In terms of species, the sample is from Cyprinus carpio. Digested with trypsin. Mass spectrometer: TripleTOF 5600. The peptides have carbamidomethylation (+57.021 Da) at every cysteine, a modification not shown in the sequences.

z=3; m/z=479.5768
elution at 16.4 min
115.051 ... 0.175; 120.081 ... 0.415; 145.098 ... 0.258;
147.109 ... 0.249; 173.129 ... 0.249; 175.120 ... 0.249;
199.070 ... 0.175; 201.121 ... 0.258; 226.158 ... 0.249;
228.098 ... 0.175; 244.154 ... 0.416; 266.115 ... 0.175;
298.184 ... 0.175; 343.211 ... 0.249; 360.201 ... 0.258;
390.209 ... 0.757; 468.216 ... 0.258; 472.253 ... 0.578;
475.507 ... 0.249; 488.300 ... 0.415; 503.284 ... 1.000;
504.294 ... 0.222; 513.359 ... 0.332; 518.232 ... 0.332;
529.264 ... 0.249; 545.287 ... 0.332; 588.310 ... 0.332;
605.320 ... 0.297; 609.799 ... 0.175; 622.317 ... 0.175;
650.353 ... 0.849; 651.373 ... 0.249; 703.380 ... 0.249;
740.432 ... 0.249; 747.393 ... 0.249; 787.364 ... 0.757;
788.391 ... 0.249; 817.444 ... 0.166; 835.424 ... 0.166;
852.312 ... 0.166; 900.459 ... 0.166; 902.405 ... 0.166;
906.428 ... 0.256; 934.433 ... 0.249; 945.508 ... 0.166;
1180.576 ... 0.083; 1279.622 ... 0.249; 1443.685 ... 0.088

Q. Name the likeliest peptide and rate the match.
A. {"RSVEGSGNFINTR": 0.99}

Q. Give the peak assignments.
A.
* 120.081 = F immonium
* 175.120 = y1
* 343.211 = b3
* 390.209 = y3
* 472.253 = b4
* 503.284 = y4
* 529.264 = b5
* 650.353 = y5
* 787.364 = b8
* 934.433 = b9

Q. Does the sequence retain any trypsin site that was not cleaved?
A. 1, namely after R1.

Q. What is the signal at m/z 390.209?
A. That's y3 at m/z 390.209, in other words the last 3 residues (NTR), charge 1+.